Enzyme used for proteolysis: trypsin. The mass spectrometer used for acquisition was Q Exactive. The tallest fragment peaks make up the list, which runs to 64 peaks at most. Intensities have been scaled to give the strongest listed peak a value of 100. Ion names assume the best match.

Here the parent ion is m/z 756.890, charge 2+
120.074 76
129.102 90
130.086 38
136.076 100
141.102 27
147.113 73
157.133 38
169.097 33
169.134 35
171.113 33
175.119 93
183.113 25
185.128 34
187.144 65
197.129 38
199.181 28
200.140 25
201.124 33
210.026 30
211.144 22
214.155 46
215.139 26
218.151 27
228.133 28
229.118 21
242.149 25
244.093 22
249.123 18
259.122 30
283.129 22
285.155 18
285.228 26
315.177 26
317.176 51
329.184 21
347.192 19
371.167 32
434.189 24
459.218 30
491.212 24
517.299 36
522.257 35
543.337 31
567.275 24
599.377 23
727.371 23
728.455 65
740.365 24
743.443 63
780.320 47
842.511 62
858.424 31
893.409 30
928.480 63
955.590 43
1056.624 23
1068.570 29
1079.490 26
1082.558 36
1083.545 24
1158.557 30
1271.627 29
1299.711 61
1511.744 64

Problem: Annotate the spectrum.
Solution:
147.113	y1 +K
218.151	y2 +A
347.192	y3 +E
517.299	y5 +GI
928.480	y8 +PWQ
522.257	y9++ +D
1158.557	y10 +D
1271.627	y11 +L
242.149	b2 +QL
129.102	y1-H2O
130.086	y1-NH3
200.140	y2-H2O
201.124	y2-NH3
329.184	y3-H2O
567.275	b5-H2O
214.155	a2

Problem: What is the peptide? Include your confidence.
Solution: QLLDDPWQGIEAK
Probability correct: 99%

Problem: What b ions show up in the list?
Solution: b2.

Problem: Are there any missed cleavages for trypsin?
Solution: None.